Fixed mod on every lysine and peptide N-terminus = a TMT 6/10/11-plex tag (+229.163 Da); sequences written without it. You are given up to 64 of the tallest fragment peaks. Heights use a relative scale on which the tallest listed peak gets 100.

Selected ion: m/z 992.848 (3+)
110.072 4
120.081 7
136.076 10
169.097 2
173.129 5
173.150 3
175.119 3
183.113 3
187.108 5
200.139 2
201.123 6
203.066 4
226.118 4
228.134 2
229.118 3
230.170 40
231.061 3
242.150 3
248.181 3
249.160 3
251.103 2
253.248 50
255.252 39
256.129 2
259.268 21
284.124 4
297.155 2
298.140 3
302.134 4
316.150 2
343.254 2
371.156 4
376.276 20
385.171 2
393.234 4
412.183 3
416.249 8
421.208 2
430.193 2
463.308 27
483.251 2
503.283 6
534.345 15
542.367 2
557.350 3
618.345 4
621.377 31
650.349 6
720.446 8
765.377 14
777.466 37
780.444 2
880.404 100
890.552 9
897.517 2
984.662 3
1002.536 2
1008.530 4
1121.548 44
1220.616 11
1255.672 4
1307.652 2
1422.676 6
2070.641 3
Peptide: WSFDDIQVSDVSLSDYIGVSASK (confidence 0.99)
Modifications: only the fixed ones
Elemental formula: C128[13C]8H208N28[15N]2O44
Theoretical neutral mass: 2975.5170 Da
Intensity explained: 72%
Cleavages seen: 17 of 22
Protein: Ribosomal protein S5 (KIW84_054908, A0A9D4WUB2)
Organism: Pisum sativum
Order taken from the database: I6-Q7, V11-L13, S14-Y16
Fragment ions: 880.404 b(5) | 1121.548 b(7) | 230.170 intact tag | 777.466 y(6) | 621.377 y(4) | 463.308 y(2) | 376.276 y(1) | 534.345 y(3) | 765.377 b(4) | 1220.616 b(8) | 136.076 immonium Y | 890.552 y(7) | 720.446 y(5) | 416.249 b(1) | 120.081 immonium F | 650.349 b(3) | 1422.676 b(10) | 201.123 SL internal | 503.283 b(2) | 173.129 SL-28 internal | 187.108 VS internal | 302.134 VSD internal | 203.066 SD internal | 1255.672 y(10) | 284.124 VSD-18 internal | 183.113 SL-18 internal | 242.150 IQ internal | 229.118 DI internal | 231.061 DD internal | 298.140 LSD-18 internal | 200.139 QV-28 internal | 228.134 QV internal | 169.097 VS-18 internal | 316.150 LSD internal | 430.193 QVSD internal | 1307.652 b(9)

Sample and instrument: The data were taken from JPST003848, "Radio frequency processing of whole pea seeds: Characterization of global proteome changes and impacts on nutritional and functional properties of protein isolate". Source species: Lathyrus oleraceus subsp. oleraceus. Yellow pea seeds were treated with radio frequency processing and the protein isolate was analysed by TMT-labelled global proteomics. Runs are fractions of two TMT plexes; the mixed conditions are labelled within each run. The proteins were cleaved with trypsin. Data were collected on Q Exactive.